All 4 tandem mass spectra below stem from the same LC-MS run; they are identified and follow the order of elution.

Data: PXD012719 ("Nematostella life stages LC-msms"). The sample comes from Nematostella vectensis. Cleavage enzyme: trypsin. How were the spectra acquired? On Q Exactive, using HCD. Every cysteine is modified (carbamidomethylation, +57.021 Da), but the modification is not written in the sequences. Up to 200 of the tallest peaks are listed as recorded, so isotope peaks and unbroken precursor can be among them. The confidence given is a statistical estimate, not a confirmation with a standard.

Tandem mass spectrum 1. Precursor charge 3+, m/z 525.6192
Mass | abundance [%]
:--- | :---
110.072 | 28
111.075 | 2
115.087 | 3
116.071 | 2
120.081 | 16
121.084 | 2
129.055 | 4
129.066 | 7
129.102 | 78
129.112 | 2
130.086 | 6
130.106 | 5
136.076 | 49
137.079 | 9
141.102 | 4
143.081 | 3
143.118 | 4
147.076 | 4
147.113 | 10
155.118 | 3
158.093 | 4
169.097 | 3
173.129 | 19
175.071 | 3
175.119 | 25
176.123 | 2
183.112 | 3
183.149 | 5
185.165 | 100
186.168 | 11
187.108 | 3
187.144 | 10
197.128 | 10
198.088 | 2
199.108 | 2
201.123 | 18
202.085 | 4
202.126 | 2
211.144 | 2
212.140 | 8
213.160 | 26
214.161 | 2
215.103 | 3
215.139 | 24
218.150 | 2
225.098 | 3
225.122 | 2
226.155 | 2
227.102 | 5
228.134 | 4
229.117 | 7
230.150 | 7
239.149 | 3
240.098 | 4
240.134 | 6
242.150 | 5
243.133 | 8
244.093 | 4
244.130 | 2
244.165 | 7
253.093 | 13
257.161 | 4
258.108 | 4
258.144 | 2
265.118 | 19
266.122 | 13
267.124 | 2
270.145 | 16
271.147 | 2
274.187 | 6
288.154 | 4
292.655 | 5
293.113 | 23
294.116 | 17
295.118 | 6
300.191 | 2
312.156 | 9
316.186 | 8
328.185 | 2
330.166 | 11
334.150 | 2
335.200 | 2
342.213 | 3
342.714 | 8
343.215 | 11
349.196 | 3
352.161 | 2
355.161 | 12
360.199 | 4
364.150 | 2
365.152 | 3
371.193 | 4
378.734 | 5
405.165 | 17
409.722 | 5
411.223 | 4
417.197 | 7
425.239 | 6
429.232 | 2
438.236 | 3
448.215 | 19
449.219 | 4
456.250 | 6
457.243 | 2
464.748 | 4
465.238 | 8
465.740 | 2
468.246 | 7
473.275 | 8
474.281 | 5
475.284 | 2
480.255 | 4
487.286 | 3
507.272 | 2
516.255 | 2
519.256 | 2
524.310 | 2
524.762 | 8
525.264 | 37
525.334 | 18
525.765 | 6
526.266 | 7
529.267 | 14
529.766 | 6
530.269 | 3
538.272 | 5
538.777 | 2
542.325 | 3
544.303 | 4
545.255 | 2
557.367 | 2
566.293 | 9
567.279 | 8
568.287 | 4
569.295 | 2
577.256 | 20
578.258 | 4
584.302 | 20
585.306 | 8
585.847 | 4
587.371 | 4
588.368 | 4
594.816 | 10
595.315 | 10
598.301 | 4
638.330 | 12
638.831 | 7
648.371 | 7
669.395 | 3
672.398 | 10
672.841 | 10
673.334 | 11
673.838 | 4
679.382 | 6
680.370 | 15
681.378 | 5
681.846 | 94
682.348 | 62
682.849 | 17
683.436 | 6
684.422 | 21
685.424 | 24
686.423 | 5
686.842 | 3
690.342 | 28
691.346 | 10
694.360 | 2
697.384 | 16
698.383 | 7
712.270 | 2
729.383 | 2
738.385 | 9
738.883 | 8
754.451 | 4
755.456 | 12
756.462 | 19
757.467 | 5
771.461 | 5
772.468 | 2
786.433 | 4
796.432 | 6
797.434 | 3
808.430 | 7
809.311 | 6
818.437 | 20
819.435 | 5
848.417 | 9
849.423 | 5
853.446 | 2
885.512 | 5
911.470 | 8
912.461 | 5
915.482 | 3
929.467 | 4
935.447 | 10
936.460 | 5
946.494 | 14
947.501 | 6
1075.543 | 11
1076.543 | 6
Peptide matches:
1. VISSIEQKLEGSER (confidence 99%)
Annotation: 175.12: y1, 448.22: y4, 577.26: y5, 690.34: y6, 818.44: y7, 409.72: y7^2, 946.49: y8, 1075.54: y9, 538.27: y9^2, 594.82: y10^2, 638.33: y11^2, 681.85: y12^2, 738.39: y13^2, 213.16: b2, 300.19: b3, 885.51: b8, 158.09: y1-NH3, 929.47: y8-NH3, 464.75: y8-H2O^2, 465.24: y8-NH3^2, 529.27: y9-H2O^2, 672.84: y12-H2O^2, 673.33: y12-NH3^2, 729.38: y13-H2O^2, 185.17: a2, 270.15: int. ISS-H2O, 288.15: int. ISS, 312.16: int. SIE-H2O, 330.17: int. SIE, 371.19: int. IEQ, 417.20: int. SSIE, 129.11: imm(R), 176.12: y1+i, 186.17: a2+i, 214.16: b2+i, 271.15: int. ISS-H2O+i, 449.22: y4+i, 465.74: y8-NH3^2+i, 529.77: y9-H2O^2+i, 530.27: y9-H2O^2+2i, 538.78: y9^2+i, 578.26: y5+i, 595.32: y10^2+i, 638.83: y11^2+i, 673.84: y12-NH3^2+i, 682.35: y12^2+i, 682.85: y12^2+2i, 691.35: y6+i, 738.88: y13^2+i, 819.44: y7+i, 947.50: y8+i, 1076.54: y9+i

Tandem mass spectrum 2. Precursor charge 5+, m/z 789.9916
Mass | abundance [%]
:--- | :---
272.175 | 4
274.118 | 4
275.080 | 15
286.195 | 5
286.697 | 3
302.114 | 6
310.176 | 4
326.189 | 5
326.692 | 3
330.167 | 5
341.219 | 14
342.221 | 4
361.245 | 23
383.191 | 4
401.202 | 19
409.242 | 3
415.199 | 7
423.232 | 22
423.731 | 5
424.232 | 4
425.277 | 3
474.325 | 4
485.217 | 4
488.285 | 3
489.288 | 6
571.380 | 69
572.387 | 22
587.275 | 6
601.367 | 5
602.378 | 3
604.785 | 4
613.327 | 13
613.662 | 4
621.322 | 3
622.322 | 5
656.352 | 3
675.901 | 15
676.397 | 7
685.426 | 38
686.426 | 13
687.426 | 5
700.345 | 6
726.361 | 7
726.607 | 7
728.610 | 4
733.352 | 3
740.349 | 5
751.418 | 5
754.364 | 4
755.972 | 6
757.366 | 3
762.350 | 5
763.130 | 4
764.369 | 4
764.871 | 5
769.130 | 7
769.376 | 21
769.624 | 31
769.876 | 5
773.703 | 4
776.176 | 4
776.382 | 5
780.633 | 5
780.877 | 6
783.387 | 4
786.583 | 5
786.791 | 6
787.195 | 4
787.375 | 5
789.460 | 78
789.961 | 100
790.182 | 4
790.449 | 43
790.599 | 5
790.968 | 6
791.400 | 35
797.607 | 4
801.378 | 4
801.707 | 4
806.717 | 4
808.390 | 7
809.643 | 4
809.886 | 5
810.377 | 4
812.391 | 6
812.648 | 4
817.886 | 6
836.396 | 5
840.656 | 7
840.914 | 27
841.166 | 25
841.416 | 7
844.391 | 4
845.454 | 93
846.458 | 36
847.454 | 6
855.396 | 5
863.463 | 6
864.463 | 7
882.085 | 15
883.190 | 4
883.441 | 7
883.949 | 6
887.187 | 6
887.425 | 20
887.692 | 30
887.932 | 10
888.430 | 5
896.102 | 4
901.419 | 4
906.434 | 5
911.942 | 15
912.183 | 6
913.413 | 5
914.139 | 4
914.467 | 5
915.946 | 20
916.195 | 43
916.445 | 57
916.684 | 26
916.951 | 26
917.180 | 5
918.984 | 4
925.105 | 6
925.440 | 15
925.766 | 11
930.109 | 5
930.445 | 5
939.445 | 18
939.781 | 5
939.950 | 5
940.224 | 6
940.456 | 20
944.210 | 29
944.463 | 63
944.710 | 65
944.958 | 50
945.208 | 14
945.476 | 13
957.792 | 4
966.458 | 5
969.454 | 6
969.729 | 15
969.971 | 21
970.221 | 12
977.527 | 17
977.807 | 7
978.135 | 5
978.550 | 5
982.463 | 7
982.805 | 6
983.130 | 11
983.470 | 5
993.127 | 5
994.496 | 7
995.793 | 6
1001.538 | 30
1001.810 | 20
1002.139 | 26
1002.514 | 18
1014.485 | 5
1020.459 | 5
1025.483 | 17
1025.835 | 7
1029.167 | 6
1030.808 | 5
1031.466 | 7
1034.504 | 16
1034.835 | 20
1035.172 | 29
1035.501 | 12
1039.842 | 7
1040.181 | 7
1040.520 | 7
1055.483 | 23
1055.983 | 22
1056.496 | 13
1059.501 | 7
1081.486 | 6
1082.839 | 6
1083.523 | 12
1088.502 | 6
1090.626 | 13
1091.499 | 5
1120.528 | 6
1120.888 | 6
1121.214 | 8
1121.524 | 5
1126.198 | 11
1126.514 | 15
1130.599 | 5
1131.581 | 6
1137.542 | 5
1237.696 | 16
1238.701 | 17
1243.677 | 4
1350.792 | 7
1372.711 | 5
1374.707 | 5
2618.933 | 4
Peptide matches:
1. ATLDWLEHNQSAEKEEIDAHQKELEGVCNPIITK (confidence 90%)
Annotation: 361.25: y3, 474.33: y4, 571.38: y5, 286.20: y5^2, 685.43: y6, 845.45: y7, 423.23: y7^2, 1001.54: y9, 1130.60: y10, 1243.68: y11, 1372.71: y12, 918.98: y16^2, 1039.84: y27^3, 1082.84: y28^3, 401.20: b4, 587.28: b5, 966.46: b8, 604.79: b10^2, 812.39: b14^2, 1055.48: b18^2, 939.45: b24^3, 982.46: b25^3, 1034.50: b27^3, 613.33: y11-H2O^2, 383.19: b4-H2O, 786.58: precursor-NH3^5, 330.17: int. TLD, 415.20: int. LDW, 425.28: int. PIIT, 485.22: int. CNPI, 286.70: y5^2+i, 423.73: y7^2+i, 424.23: y7^2+2i, 572.39: y5+i, 686.43: y6+i, 687.43: y6+2i, 846.46: y7+i, 847.45: y7+2i, 939.78: b24^3+i, 982.81: b25^3+i, 983.13: b25^3+2i, 983.47: b25^3+3i, 1034.84: b27^3+i, 1035.17: b27^3+2i, 1035.50: b27^3+3i, 1040.18: y27^3+i, 1040.52: y27^3+2i, 1055.98: b18^2+i
Probably mixed in: NILFIINKPDVYK/2 at m/z 788.96, with 310.18: y2, 341.22: b3, 409.24: y3, 488.29: b4, 601.37: b5, 621.32: y5, 863.46: y7

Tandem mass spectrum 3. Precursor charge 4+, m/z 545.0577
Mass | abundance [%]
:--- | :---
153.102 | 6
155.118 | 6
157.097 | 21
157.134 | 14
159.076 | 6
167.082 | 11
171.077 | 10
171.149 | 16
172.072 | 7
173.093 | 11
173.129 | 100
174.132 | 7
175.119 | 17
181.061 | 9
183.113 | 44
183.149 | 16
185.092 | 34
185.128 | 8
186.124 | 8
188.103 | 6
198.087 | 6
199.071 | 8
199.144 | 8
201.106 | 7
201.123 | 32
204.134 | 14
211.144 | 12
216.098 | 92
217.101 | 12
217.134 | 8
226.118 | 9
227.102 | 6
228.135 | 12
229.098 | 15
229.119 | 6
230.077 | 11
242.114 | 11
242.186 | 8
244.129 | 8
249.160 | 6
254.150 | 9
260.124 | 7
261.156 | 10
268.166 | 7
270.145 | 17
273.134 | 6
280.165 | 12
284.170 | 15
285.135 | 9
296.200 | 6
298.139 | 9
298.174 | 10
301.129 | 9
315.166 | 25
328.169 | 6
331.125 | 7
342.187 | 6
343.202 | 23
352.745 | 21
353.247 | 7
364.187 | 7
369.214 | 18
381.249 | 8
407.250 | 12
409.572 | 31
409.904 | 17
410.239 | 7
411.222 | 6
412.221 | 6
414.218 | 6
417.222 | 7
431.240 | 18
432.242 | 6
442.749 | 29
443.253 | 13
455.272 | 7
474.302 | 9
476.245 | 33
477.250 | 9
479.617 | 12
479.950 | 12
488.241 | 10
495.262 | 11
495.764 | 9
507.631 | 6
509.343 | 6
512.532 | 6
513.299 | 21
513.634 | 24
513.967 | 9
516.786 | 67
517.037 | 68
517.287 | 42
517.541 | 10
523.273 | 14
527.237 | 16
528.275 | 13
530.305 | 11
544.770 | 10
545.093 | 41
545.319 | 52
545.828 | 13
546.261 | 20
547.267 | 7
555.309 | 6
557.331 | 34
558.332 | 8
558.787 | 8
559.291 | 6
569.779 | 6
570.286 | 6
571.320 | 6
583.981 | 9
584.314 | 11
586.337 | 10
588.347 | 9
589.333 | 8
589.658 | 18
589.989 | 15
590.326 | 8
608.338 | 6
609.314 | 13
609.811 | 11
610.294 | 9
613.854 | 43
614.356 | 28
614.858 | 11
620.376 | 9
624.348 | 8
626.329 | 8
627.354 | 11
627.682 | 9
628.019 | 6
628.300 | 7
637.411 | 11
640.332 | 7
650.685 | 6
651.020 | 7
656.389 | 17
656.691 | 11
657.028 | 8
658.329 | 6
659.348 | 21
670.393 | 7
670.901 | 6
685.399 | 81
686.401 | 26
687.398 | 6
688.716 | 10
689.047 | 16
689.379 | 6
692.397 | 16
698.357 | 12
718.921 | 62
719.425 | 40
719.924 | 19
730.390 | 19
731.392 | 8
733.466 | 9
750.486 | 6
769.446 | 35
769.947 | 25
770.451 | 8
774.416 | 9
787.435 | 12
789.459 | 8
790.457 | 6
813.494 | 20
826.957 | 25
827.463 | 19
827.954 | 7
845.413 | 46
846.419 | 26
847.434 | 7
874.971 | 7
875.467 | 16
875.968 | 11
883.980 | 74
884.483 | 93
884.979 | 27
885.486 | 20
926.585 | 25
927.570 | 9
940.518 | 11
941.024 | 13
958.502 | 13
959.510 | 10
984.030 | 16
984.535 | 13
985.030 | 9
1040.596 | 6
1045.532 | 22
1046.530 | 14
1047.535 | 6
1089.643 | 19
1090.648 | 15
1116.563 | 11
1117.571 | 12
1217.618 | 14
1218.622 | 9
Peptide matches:
1. IPSINDTPLHYLKPNSLVR (confidence 99%)
Annotation: 175.12: y1, 474.30: y4, 588.35: y5, 685.40: y6, 343.20: y6^2, 813.49: y7, 407.25: y7^2, 926.59: y8, 1089.64: y9, 613.85: y10^2, 409.57: y10^3, 670.39: y11^2, 718.92: y12^2, 479.62: y12^3, 769.45: y13^2, 513.30: y13^3, 826.96: y14^2, 883.98: y15^2, 589.66: y15^3, 940.52: y16^2, 627.35: y16^3, 984.03: y17^2, 688.72: y18^3, 516.79: y18^4, 211.14: b2, 298.17: b3, 640.33: b6, 626.33: b11^2, 571.32: y5-NH3, 874.97: y15-H2O^2, 875.47: y15-NH3^2, 280.17: b3-H2O, 183.15: a2, 315.17: int. SIN, 331.13: int. NDT, 412.22: int. PSIN, 624.35: int. PLHYL, 409.90: y10^3+i, 410.24: y10^3+2i, 479.95: y12^3+i, 513.63: y13^3+i, 513.97: y13^3+2i, 517.04: y18^4+i, 517.29: y18^4+2i, 517.54: y18^4+3i, 589.99: y15^3+i, 590.33: y15^3+2i, 614.36: y10^2+i, 614.86: y10^2+2i, 670.90: y11^2+i, 686.40: y6+i, 689.05: y18^3+i, 689.38: y18^3+2i, 719.43: y12^2+i, 719.92: y12^2+2i, 769.95: y13^2+i, 770.45: y13^2+2i, 827.46: y14^2+i, 875.97: y15-NH3^2+i, 884.48: y15^2+i, 884.98: y15^2+2i, 885.49: y15^2+3i, 941.02: y16^2+i, 984.54: y17^2+i, 985.03: y17^2+2i, 1090.65: y9+i

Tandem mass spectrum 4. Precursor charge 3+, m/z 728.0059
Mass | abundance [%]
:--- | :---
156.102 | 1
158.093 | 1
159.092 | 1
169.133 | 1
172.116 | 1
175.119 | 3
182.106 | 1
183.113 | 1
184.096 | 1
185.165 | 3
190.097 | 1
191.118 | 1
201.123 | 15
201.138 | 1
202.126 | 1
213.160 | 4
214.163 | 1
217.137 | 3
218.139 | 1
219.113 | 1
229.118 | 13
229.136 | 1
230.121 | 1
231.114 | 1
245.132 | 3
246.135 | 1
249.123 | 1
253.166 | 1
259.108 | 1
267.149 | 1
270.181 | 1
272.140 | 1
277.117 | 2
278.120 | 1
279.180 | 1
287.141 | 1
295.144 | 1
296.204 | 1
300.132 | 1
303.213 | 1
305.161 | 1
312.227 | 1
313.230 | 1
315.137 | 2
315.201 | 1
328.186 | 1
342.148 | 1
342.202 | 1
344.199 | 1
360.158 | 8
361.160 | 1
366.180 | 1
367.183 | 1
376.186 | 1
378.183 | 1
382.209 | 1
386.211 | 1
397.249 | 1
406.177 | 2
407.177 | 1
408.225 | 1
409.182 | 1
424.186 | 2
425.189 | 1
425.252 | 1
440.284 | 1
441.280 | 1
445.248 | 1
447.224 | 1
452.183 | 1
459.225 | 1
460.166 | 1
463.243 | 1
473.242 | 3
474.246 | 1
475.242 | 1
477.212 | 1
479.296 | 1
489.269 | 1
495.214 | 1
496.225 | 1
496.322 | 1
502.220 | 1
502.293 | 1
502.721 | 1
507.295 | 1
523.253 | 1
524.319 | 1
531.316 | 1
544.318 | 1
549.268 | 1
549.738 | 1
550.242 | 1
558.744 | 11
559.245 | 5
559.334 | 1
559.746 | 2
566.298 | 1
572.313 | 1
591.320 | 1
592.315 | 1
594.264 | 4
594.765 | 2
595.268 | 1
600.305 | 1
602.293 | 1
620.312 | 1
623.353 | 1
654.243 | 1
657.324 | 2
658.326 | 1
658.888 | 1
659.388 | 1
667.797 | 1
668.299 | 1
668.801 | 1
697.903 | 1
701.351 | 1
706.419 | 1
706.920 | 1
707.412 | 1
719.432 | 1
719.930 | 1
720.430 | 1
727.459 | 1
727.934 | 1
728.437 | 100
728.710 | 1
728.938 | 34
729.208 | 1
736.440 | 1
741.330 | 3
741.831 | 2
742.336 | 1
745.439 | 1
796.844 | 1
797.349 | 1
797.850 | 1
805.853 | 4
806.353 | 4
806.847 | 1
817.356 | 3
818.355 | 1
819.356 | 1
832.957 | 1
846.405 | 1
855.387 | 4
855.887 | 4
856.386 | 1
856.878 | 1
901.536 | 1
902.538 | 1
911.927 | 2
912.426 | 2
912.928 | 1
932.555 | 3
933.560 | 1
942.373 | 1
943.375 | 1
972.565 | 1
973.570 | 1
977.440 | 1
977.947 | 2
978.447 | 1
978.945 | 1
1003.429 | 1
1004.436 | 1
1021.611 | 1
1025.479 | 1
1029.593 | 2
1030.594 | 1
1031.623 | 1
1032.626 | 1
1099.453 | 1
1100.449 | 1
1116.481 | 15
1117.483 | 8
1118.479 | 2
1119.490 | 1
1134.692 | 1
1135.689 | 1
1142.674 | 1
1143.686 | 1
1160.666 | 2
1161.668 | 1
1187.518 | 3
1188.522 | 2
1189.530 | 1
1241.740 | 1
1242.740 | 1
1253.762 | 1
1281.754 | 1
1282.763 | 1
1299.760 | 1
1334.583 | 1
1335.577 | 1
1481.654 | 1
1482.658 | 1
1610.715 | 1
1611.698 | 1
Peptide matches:
1. DIMLVEFFAP[Oxidation]WCGHCKR (confidence 95%)
Annotation: 175.12: y1, 303.21: y2, 463.24: y3, 600.31: y4, 657.32: y5, 817.36: y6, 409.18: y6^2, 1003.43: y7, 502.22: y7^2, 1116.48: y8, 558.74: y8^2, 1187.52: y9, 594.26: y9^2, 1334.58: y10, 667.80: y10^2, 1481.65: y11, 741.33: y11^2, 805.85: y12^2, 855.39: y13^2, 911.93: y14^2, 977.44: y15^2, 229.12: b2, 360.16: b3, 473.24: b4, 572.31: b5, 701.35: b6, 158.09: y1-NH3, 1099.45: y8-NH3, 796.84: y12-H2O^2, 1025.48: y16-NH3^2, 342.15: b3-H2O, 201.12: a2, 445.25: a4, 544.32: a5, 185.17: int. LV-CO, 191.12: int. FA-CO, 213.16: int. LV, 217.14: int. IM-CO, 219.11: int. FA, 245.13: int. IM, 249.12: int. EF-CO, 259.11: int. EF-H2O, 267.15: int. FF-CO, 272.14: int. P[Oxidation]W-CO, 277.12: int. EF, 295.14: int. FF, 300.13: int. P[Oxidation]W, 342.20: int. LVE, 344.20: int. MLV, 366.18: int. FFA, 376.19: int. VEF, 406.18: int. EFF-H2O, 424.19: int. EFF, 460.17: int. P[Oxidation]WC, 489.27: int. LVEF, 523.25: int. VEFF, 654.24: int. P[Oxidation]WCGH, 159.09: imm(W), 202.13: a2+i, 214.16: int. LV+i, 218.14: int. IM-CO+i, 230.12: b2+i, 246.14: int. IM+i, 278.12: int. EF+i, 361.16: b3+i, 367.18: int. FFA+i, 407.18: int. EFF-H2O+i, 425.19: int. EFF+i, 474.25: b4+i, 502.72: y7^2+i, 559.25: y8^2+i, 559.75: y8^2+2i, 594.77: y9^2+i, 595.27: y9^2+2i, 658.33: y5+i, 668.30: y10^2+i, 668.80: y10^2+2i, 741.83: y11^2+i, 742.34: y11^2+2i, 797.35: y12-H2O^2+i, 797.85: y12-H2O^2+2i, 806.35: y12^2+i, 818.36: y6+i, 819.36: y6+2i, 855.89: y13^2+i, 856.39: y13^2+2i, 912.43: y14^2+i, 912.93: y14^2+2i, 977.95: y15^2+i, 978.45: y15^2+2i, 978.95: y15^2+3i, 1004.44: y7+i, 1100.45: y8-NH3+i, 1117.48: y8+i, 1118.48: y8+2i, 1119.49: y8+3i, 1188.52: y9+i, 1189.53: y9+2i, 1335.58: y10+i, 1482.66: y11+i